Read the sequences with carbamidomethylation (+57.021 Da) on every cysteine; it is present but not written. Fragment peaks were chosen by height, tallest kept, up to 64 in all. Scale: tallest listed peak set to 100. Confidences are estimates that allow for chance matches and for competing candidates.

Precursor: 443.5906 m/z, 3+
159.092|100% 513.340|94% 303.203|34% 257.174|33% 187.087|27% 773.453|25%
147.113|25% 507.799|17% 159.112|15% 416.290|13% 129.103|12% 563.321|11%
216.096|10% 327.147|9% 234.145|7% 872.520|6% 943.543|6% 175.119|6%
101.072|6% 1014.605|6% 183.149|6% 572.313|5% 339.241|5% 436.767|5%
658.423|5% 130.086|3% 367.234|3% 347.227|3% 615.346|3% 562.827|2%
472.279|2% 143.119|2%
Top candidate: VSQAAVDELLKR - low / VSQAAVDELIKR - low
The I/L forms fit the peaks equally well.
Observed mass: 1327.750 Da
Identified fragments (top candidate): 101.072: Q immonium; 159.112: a2; 175.119: y1; 416.290: y3; 436.767: y7^2; 472.279: y8^2; 507.799: y9^2; 562.827: y10-H2O^2; 563.321: y10-NH3^2; 615.346: y11^2; 658.423: y5; 773.453: y6; 872.520: y7; 943.543: y8; 1014.605: y9

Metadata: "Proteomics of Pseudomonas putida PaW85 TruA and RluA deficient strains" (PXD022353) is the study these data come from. Sample organism: Pseudomonas putida KT2440. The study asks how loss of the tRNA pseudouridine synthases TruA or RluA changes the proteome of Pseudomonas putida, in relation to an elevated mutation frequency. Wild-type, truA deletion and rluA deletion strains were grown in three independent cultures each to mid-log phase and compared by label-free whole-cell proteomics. Sample conditions: strain: PaW85 (KT2440 isogenic); material: whole cells; genotype: rluA deletion; medium: M9 glucose + casamino acids; time: mid-log phase. Digestion was done with trypsin. The mass spectrometer was LTQ Orbitrap XL.